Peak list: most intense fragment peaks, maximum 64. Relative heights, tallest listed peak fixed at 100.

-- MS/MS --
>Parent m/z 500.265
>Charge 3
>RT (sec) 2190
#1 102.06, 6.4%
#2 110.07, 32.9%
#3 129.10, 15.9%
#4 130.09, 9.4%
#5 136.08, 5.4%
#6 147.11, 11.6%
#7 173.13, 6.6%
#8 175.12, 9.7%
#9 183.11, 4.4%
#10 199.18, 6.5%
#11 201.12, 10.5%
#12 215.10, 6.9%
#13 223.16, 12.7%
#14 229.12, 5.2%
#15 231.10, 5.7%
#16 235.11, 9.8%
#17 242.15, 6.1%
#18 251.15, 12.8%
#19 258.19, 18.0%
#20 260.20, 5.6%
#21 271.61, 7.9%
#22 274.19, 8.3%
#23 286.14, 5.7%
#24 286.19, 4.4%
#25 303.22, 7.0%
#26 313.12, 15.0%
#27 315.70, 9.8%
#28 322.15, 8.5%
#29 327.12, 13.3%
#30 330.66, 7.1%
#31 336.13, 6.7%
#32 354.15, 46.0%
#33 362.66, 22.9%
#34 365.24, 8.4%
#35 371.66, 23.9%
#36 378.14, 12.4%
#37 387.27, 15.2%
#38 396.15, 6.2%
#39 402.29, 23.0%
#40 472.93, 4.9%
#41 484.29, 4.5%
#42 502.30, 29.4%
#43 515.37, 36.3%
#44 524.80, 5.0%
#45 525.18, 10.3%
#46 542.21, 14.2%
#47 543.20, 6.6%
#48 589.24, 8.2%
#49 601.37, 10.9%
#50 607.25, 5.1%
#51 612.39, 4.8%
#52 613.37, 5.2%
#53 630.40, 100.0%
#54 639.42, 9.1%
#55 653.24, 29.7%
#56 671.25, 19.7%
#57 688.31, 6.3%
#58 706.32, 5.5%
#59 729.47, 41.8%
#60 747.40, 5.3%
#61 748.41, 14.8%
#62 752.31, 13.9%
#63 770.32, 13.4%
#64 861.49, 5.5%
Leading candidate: EEHM[+15.9949]QVVDLVRK
Chance of being right: 99%
Formula: C63H107N19O21S; Monoisotopic mass: 1497.7610 Da; Matched intensity: 60%; From protein: Na(+)/H(+) exchange regulatory cofactor NHE-RF3 (PDZK1, Q5T2W1); Protein positions: 66-77; Taxon: Homo sapiens; Observed mass: 1497.773 Da; Residues the ladder does not order: E1-H3, M4-Q5
Fragment ions: 147.11 y1; 303.22 y2; 402.29 y3; 515.37 y4; 258.19 y4 2+; 630.40 y5; 315.70 y5 2+; 729.47 y6; 365.24 y6 2+; 396.15 b3; 671.25 b5; 336.13 b5 2+; 770.32 b6; 129.10 y1-H2O; 130.09 y1-NH3; 286.19 y2-NH3; 612.39 y5-H2O; 613.37 y5-NH3; 378.14 b3-H2O; 525.18 b4-H2O; 607.25 b5-CH4SO; 653.24 b5-H2O; 327.12 b5-H2O 2+; 706.32 b6-CH4SO; 752.31 b6-H2O; 102.06 a1; 231.10 a2; 201.12 internal-DL-CO; 215.10 internal-VD; 229.12 internal-DL; 484.29 internal-DLVR; 542.21 internal-EHM[+15.9949]Q; 110.07 immonium H

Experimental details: Sample origin: Homo sapiens. The sample: method: Q Exactive, LC-MS/MS. The digest was prepared with trypsin. Fragmentation method: HCD.